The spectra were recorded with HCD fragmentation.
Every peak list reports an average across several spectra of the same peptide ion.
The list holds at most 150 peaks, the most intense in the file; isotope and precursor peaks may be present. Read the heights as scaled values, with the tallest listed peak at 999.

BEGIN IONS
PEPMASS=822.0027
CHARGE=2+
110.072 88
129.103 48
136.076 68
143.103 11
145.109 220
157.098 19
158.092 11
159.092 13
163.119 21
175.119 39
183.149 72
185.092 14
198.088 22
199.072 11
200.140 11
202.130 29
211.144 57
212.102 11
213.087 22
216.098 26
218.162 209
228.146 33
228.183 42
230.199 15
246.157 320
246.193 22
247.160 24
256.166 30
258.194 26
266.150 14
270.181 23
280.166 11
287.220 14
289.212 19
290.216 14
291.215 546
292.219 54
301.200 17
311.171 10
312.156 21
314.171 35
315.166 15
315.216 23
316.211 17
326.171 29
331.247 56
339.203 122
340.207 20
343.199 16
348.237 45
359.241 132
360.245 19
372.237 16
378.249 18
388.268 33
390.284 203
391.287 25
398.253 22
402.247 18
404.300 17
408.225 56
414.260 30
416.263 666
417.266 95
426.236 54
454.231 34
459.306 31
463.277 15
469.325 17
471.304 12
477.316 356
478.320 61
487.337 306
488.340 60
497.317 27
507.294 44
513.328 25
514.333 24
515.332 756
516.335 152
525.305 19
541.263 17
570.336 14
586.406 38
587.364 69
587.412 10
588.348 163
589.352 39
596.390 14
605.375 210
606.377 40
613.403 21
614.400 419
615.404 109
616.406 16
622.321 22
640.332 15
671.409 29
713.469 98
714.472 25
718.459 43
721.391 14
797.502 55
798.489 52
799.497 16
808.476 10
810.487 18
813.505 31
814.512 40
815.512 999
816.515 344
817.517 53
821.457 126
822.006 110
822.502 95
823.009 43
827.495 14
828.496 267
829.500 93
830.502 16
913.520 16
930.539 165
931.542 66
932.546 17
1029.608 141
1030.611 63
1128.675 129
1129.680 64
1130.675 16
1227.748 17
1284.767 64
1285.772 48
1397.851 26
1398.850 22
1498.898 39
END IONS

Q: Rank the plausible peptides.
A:
1. [+144.1021]-TIGVVVDPIQSVK[+144.1021], 99%

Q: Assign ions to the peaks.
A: 129.10: int GV-CO, 145.11: intact tag, 157.10: int GV, 183.15: int PI-CO, 185.09: int DP-CO, 198.09: int QS-H2O, 211.14: int PI, 213.09: int DP, 216.10: int QS, 218.16: a1, 246.16: b1, 247.16: b1 isotope, 256.17: int GVV, 270.18: int IGV, 291.22: y1, 292.22: y1 isotope, 312.16: int VDP, 314.17: int VVD, 315.17: int QSV, 326.17: int DPI, 331.25: a2, 339.20: int PIQ, 340.21: int PIQ isotope, 359.24: b2, 360.25: b2 isotope, 388.27: a3, 390.28: y2, 391.29: y2 isotope, 398.25: b3-H2O, 416.26: b3, 417.27: b3 isotope, 426.24: int PIQS, 454.23: int DPIQ, 459.31: y3-H2O, 477.32: y3, 478.32: y3 isotope, 487.34: a4, 488.34: a4 isotope, 497.32: b4-H2O, 515.33: b4, 516.34: b4 isotope, 525.31: int PIQSV, 586.41: a5, 587.36: y4-H2O, 587.41: a5 isotope, 588.35: y4-NH3, 589.35: y4-NH3 isotope, 596.39: b5-H2O, 605.38: y4, 606.38: y4 isotope, 614.40: b5, 615.40: b5 isotope, 616.41: b5 2nd isotope, 713.47: b6, 714.47: b6 isotope, 718.46: y5, 797.50: y6-H2O, 798.49: y6-NH3, 799.50: y6-NH3 isotope, 810.49: b7-H2O, 815.51: y6, 816.52: y6 isotope, 817.52: y6 2nd isotope, 822.01: p++, 822.50: p++ isotope, 823.01: p++ 2nd isotope, 828.50: b7, 829.50: b7 isotope, 830.50: b7 2nd isotope, 913.52: y7-NH3, 930.54: y7, 931.54: y7 isotope, 932.55: y7 2nd isotope, 1029.61: y8, 1030.61: y8 isotope, 1128.68: y9, 1129.68: y9 isotope, 1130.68: y9 2nd isotope, 1227.75: y10, 1284.77: y11, 1285.77: y11 isotope, 1397.85: y12, 1398.85: y12 isotope

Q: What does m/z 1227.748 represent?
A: The ion observed at m/z 1227.748 is y10. It represents the last 10 residues (VVVDPIQSVK), charge 1+.

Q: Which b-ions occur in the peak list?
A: b1, b2, b3, b4, b5, b6 and b7.

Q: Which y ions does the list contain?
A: y1, y2, y3, y4, y5, y6, y7, y8, y9, y10, y11 and y12.